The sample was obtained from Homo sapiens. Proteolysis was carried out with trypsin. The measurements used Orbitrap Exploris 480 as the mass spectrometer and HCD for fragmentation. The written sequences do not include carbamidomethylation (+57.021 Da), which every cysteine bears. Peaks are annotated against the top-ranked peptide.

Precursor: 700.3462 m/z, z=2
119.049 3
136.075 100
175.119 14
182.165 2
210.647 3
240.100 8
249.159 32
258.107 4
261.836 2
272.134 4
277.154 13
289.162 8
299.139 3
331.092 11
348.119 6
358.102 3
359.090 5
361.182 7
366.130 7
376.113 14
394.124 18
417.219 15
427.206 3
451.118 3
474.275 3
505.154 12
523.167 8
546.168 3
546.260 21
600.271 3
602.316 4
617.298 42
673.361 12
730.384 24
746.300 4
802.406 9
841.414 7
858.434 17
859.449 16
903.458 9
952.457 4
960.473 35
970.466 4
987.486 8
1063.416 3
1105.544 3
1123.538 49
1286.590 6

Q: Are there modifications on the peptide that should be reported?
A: No reportable modification.

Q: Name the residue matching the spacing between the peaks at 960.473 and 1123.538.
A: It works out to 163.065, which fits tyrosine (Y) (residue mass 163.063).

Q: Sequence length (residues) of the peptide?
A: Residue count: 12.

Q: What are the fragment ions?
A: {"175.119": "y1", "361.182": "y3", "673.361": "y6", "802.406": "y7", "903.458": "y8", "960.473": "y9", "1123.538": "y10", "1286.590": "y11", "277.154": "b2", "249.159": "a2", "136.075": "imm Y"}

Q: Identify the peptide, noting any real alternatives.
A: IYYGTEAQIGER (high, 99%)

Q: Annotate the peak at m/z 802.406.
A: Identity of m/z 802.406: y7 - the last 7 residues (EAQIGER), charge 1+.

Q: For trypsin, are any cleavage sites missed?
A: None present.